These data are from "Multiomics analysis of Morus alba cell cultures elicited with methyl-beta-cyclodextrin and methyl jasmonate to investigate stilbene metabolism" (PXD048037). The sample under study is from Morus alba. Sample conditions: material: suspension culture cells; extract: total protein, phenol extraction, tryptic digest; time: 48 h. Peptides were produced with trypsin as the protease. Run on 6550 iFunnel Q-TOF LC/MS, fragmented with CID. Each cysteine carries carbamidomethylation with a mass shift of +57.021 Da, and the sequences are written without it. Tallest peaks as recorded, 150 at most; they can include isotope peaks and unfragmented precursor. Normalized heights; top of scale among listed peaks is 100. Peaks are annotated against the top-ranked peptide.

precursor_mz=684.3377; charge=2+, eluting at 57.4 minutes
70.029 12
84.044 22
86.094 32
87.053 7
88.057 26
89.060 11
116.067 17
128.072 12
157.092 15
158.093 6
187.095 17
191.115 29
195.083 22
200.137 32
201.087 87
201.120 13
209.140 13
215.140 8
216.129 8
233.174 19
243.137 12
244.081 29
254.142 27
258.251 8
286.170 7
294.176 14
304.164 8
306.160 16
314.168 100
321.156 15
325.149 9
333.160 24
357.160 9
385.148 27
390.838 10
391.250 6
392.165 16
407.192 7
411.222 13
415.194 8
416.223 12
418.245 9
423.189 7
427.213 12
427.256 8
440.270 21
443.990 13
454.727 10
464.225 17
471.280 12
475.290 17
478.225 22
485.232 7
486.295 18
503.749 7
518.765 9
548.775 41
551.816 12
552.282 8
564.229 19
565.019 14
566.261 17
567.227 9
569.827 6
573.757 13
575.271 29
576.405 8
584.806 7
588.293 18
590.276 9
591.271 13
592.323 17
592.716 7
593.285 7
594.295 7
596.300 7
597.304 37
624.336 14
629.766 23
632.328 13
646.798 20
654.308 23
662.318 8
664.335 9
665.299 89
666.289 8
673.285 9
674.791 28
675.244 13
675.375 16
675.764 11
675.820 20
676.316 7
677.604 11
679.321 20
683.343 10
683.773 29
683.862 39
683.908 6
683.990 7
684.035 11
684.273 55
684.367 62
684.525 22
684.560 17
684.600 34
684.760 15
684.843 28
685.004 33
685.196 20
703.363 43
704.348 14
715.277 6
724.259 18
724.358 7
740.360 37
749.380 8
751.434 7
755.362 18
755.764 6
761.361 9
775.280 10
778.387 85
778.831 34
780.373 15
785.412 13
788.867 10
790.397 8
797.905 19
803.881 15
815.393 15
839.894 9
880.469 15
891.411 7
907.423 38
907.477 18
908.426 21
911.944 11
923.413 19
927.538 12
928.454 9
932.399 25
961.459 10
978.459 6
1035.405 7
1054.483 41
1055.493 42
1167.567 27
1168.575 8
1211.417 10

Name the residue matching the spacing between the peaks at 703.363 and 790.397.
Gap 87.034: serine (S), residue mass 87.032.

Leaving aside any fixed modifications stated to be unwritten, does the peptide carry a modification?
No, nothing to report.

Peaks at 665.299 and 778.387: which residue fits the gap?
The gap amounts to 113.088; the matching residue is leucine or isoleucine (L/I) at residue mass 113.084.

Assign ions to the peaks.
imm. E-H2O: 84.04
imm. L/I: 86.09
y1-NH3: 158.09
b2: 201.09
a3: 286.17
y2: 306.16
b3: 314.17
y6 2+: 333.16
y4: 464.23
b5: 590.28
y6: 665.30
precursor-NH3 2+: 675.82
precursor-NH3 2+ M+1: 676.32
b6: 703.36
y7-NH3: 761.36
y7: 778.39
b7: 790.40
y8: 907.42
y8 M+1: 908.43
b9: 961.46
y9: 1054.48
y9 M+1: 1055.49
y10: 1167.57
y10 M+1: 1168.58

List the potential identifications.
AEIFELSNGTMR [confident]

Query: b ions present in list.
b2, b3, b5, b6, b7 and b9.

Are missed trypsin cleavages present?
No, none.

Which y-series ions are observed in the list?
y2, y4, y6, y7, y8, y9 and y10.

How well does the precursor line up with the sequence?
Against the calculated m/z of 684.3348, the error is +4.2 ppm.